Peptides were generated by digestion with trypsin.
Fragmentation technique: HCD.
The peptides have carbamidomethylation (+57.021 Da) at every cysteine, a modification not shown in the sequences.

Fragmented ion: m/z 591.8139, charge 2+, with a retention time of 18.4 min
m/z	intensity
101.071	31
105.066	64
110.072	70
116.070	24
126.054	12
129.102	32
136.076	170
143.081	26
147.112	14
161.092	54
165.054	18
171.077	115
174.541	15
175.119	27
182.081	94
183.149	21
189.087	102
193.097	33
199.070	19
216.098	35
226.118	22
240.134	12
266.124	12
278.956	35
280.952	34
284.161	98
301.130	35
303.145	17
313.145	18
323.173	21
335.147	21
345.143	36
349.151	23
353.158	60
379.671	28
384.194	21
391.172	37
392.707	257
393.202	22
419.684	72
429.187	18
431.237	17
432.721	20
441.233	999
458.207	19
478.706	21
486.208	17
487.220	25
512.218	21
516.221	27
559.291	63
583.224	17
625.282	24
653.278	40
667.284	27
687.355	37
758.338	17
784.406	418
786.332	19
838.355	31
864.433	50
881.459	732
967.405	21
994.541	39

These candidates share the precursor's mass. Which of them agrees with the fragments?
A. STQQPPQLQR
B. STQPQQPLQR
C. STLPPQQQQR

Choice C, STLPPQQQQR. Number of matched b and y ions: 3 for A, 3 for B and 10 for C.

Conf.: 99%
Peak assignments: y1 (175.119), y3 (431.237), y4 (559.291), y5 (687.355), y6 (784.406), y6 2+ (392.707), y7 (881.459), y7 2+ (441.233), y8 (994.541), b2 (189.087), y6-NH3 2+ (384.194), y7-NH3 (864.433), y7-NH3 2+ (432.721), b2-H2O (171.077), b3-H2O (284.161), a2 (161.092), int PQ (226.118), int PPQ (323.173), immonium Q (101.071)